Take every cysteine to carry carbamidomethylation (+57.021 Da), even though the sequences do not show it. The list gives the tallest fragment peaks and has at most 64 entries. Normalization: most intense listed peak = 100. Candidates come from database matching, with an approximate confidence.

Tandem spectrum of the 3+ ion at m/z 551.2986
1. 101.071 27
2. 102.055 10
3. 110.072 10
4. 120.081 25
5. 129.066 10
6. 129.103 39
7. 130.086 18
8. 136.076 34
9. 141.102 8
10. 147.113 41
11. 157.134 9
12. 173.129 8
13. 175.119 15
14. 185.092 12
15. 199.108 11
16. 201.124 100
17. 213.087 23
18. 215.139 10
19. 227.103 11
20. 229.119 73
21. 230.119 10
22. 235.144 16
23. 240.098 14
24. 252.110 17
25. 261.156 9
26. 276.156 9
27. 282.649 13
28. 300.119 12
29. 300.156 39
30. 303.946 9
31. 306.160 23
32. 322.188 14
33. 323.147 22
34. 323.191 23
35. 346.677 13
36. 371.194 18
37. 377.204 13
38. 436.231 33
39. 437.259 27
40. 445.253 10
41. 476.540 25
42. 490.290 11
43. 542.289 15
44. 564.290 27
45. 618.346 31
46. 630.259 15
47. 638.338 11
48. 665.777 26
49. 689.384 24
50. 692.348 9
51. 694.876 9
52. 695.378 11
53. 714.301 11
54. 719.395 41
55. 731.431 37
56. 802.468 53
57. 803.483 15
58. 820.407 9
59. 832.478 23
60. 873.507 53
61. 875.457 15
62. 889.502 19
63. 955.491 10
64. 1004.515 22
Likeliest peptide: NHALQQQLTQLTEK
Match confidence: almost certain, 99%
Runners-up: none found
Mass error: +3.0 ppm | Explained intensity: 32% | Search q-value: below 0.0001 | Precursor neutral mass: 1650.874 Da | Order taken from the database: N1-H2
Assigned peaks:
immonium Q	101.071
immonium E	102.055
immonium H	110.072
y1-H2O	129.103
y1-NH3	130.086
y1	147.113
b2	252.110
y2	276.156
b5++	282.649
int(HAL)	322.188
b3	323.147
b6++	346.677
y3	377.204
b4	436.231
y4	490.290
b5	564.290
y5	618.346
b6	692.348
y6	719.395
b7	820.407
y7	832.478
Likely co-fragmented peptide: DLAALEDKVK [z=2] - b2 229.119, b3 300.156, b4 371.194, y6 731.431, y7 802.468, y8 873.507

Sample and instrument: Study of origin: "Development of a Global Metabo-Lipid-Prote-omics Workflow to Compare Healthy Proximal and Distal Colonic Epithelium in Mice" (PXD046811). The origin of the sample is Mus musculus. Proteins were cut into peptides with trypsin. Precursors were fragmented using HCD; instrument: Q Exactive HF-X.